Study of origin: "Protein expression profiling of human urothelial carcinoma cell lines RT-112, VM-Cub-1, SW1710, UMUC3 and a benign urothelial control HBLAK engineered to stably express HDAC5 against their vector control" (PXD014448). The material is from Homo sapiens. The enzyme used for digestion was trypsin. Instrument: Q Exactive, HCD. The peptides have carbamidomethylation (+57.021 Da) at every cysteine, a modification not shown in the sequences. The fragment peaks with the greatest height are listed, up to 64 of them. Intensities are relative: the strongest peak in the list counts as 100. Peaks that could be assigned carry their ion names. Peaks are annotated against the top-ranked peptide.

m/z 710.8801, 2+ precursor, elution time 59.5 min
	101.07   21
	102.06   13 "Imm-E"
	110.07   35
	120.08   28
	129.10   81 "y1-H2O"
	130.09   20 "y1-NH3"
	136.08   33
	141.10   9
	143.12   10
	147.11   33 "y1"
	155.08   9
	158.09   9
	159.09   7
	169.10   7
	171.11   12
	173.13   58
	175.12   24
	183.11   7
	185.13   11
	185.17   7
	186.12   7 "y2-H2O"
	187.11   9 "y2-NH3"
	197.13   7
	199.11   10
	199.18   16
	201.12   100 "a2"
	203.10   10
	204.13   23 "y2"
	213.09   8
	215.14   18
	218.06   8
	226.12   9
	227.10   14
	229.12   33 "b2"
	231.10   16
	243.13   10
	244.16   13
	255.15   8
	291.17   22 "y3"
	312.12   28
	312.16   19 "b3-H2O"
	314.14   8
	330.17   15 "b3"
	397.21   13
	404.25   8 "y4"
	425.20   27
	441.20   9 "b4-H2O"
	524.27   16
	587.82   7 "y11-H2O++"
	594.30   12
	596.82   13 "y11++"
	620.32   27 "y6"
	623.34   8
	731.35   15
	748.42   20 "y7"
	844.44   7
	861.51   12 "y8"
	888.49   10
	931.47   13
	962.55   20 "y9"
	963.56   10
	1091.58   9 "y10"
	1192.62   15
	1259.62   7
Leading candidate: DLTETLKSELSGK (prob. 0.99)
Mods: none
Molecular formula: C60H105N15O24
Precursor mass error: -0.0 ppm
Precursor neutral mass: 1419.746 Da
Stretches of unproven order: D1-L2, S8-E9